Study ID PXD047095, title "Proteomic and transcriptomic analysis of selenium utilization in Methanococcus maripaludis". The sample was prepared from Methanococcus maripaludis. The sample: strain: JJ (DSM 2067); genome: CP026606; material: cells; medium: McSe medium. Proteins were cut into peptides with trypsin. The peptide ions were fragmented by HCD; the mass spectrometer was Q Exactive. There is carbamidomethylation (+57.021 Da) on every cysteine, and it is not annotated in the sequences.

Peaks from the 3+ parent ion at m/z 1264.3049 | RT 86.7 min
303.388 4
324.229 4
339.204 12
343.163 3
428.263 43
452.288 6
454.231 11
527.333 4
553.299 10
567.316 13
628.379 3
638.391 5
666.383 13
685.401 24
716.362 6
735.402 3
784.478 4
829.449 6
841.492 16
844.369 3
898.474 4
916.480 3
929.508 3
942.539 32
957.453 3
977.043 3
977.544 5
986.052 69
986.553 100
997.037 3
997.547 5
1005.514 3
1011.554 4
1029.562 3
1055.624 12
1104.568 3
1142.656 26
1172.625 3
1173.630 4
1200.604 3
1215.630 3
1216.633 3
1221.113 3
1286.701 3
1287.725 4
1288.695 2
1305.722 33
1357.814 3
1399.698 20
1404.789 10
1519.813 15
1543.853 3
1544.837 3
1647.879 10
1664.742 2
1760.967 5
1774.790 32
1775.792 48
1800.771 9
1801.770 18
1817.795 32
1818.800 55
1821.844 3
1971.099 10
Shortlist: unknown
Precursor neutral mass: 3789.893 Da